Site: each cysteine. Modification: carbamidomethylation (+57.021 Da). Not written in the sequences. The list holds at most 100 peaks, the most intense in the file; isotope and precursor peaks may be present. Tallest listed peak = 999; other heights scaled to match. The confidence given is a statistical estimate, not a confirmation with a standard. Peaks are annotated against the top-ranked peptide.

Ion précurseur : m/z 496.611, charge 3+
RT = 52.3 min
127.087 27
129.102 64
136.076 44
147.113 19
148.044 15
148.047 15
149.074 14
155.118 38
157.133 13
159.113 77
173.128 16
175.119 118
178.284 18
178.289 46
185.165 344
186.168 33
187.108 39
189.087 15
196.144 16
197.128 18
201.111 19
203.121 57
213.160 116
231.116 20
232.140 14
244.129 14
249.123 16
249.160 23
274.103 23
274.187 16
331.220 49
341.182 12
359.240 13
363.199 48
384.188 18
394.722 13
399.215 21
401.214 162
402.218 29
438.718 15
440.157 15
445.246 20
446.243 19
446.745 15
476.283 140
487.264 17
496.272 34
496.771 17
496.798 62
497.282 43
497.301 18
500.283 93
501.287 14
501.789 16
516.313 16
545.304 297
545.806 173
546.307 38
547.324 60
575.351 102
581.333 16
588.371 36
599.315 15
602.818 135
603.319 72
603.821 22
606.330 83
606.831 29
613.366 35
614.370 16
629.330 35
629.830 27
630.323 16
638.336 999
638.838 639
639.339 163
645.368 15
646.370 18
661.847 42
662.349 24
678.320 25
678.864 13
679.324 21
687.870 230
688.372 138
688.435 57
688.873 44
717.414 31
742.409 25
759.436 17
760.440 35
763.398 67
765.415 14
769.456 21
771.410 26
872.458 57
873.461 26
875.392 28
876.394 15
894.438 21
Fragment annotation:
- 175.119: y1
- 331.220: y2
- 394.722: y6++
- 445.246: y7++
- 501.789: y8++
- 545.304: y9++
- 602.818: y10++
- 402.218: y10+++
- 638.336: y11++
- 687.870: y12++
- 213.160: b2
- 771.410: y6-NH3
- 872.458: y7-NH3
- 629.330: y11-H2O++
- 678.864: y12-H2O++
- 581.333: b6-H2O
- 185.165: a2
- 189.087: int TS
- 274.103: int ADS
- 186.168: a2 13C
- 545.806: y9++ 13C
- 546.307: y9++ 13C2
- 603.319: y10++ 13C
- 603.821: y10++ 13C2
- 629.830: y11-H2O++ 13C
- 638.838: y11++ 13C
- 639.339: y11++ 13C2
- 688.372: y12++ 13C
- 688.873: y12++ 13C2
- 873.461: y7-NH3 13C
Ranked matches:
  LVADSITSQLERR	near certain
Monoisotopic mass: 1486.8104 Da | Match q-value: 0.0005 | From protein: Small ribosomal subunit protein uS3 (rpsC, P0A7V5) | Location: 115-127 | Protein's organism: Escherichia coli | Precursor neutral mass: 1486.811 Da | Residues the ladder does not order: S8-E11

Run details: Sample species: Escherichia coli. Sample details: run type: fraction series; strain: K12; material: affinity pull-down eluate from cell lysate; genotype: SPA-tagged rpoB; treatment: anti-FLAG pull-down, bait RpoB; extract: sulfo-SDA crosslinked tryptic peptides, peptide size exclusion fraction; fraction: SEC fraction 11. Digestion: trypsin. Run on Orbitrap Fusion Lumos.